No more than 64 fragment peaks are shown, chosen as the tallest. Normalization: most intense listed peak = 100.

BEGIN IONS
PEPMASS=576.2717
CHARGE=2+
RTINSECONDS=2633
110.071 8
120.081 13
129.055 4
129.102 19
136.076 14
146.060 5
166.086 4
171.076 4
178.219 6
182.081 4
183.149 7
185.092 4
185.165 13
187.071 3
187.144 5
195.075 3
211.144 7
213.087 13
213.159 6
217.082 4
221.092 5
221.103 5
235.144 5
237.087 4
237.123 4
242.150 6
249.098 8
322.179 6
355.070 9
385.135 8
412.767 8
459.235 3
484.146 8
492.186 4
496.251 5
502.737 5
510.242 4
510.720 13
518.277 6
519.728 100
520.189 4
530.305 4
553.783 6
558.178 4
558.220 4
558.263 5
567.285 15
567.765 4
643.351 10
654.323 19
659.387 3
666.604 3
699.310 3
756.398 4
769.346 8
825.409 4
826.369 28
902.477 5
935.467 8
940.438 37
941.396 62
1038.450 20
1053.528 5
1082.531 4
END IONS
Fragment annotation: y1+ +F (166.086); y4+ +SRS (496.251); y5+ +A (567.285); y6+ +S (654.323); y7+ +D (769.346); y8+ +G (826.369); y9+ +D (941.396); y10+ +P (1038.450); y10++ (519.728); b2+ +LP (211.144); y10-H2O++ (510.720); a2+ (183.149); PD-CO internal (185.092); PD internal (213.087); PDGD internal (385.135); Imm-F (120.081)
Hits:
  LPDGDSASRSF | 0.99
Modified residues: none
Elemental formula: C48H74N14O19
Calculated mass: 1150.5255 Da
Precursor error: +2.9 ppm
Matched intensity: 52%
Cleavages seen: 8 of 10
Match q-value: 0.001
Protein: Ribosomal protein S6 kinase delta-1 (RPS6KC1, Q96S38)
Location: 635-645
Protein's organism: Homo sapiens
Precursor neutral mass: 1150.529 Da
Order not shown by the fragments: S8-S10

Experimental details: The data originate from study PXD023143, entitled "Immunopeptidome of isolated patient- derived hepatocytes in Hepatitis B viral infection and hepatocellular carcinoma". Sample organism: Homo sapiens. The peptides were not produced by a protease digestion step. Precursors were fragmented using HCD; instrument: Orbitrap Fusion Lumos.